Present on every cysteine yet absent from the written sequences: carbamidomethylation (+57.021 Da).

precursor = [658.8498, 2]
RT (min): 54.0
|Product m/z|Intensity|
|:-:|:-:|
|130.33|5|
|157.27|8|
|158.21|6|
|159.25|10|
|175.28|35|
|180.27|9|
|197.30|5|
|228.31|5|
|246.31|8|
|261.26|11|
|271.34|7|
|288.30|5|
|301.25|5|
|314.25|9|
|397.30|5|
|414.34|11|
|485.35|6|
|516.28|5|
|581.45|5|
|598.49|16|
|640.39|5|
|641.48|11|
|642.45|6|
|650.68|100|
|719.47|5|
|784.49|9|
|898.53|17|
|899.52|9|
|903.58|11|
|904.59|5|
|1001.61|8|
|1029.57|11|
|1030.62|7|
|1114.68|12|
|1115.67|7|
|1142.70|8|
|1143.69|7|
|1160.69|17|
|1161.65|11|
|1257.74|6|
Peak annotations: 157.27 (y1-H2O), 159.25 (imm. W), 175.28 (y1), 197.30 (b2-NH3), 271.34 (y2-NH3), 288.30 (y2), 397.30 (b4-NH3), 414.34 (b4), 485.35 (b5), 516.28 (y4-NH3), 581.45 (b6-NH3), 598.49 (b6), 719.47 (y5), 784.49 (b7), 898.53 (b8), 899.52 (b8 isotope), 903.58 (y7), 904.59 (y7 isotope), 1001.61 (a9), 1029.57 (b9), 1030.62 (b9 isotope), 1114.68 (a10), 1142.70 (b10), 1160.69 (y10), 1161.65 (y10 isotope)
Best match: RGAEALWNMLR (almost certain)
Modified residues: none; Theoretical neutral mass: 1315.6819 Da; Error: +2.4 ppm; Cleavages seen: 8 of 10; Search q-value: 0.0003; Organism: Trypanosoma brucei; Observed mass: 1315.685 Da

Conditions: Origin (species): Trypanosoma brucei. The study asks how the organizer protein RESC14 shapes protein interactions within the RNA editing substrate binding complex in Trypanosoma brucei mitochondria. RESC6 and RESC8 were TurboID-tagged in a RESC14 RNAi background, biotinylated mitochondrial proteins were pulled down with streptavidin, and the parental 29-13 cells served as the negative control. Experimental condition: strain: procyclic form 29-13; material: mitochondrial extract; extract: streptavidin pulldown of biotinylated proteins; genotype: RESC6-TurboID, RESC14 RNAi. Digestion protease: trypsin. The instrument was Orbitrap Fusion Lumos, and the fragmentation method was HCD. Low-resolution MS/MS; allow 0.5 m/z on fragment masses.